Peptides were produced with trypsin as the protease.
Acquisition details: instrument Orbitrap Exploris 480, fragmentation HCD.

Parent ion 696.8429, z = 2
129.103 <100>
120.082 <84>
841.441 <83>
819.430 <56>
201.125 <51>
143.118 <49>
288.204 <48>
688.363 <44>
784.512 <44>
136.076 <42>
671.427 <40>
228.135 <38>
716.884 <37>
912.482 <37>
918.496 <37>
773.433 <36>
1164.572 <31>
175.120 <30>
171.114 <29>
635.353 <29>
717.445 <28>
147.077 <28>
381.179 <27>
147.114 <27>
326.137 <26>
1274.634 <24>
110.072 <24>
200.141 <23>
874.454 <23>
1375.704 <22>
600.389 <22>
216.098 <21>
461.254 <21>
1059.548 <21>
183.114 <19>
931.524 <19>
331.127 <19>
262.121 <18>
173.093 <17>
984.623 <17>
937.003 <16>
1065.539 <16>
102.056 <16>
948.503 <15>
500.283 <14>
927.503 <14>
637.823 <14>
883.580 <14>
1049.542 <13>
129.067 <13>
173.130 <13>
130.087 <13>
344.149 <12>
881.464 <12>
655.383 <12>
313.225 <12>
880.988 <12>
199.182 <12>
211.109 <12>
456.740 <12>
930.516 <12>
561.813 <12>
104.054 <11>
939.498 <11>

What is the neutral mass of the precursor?
Result 1391.671 Da; calc: (m/z − 1.00728) × 2.

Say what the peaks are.
147.114 -> y1, 461.254 -> y4, 819.430 -> y7, 918.496 -> y8, 1049.542 -> y9, 1164.572 -> y10, 344.149 -> b3, 129.103 -> y1-H2O, 130.087 -> y1-NH3, 200.141 -> y2-H2O, 211.109 -> b2-H2O, 326.137 -> b3-H2O, 102.056 -> a1, 201.125 -> a2, 104.054 -> immonium M

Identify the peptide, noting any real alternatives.
EVDMVMNLGWAK
Match confidence: high
Probable second peptide in the scan: TNDVAGDGTTTATVLAQAIIR/3 at m/z 696.71, with 175.120 -> y1, 216.098 -> b2, 288.204 -> y2, 331.127 -> b3, 600.389 -> y5, 671.427 -> y6, 784.512 -> y7, 883.580 -> y8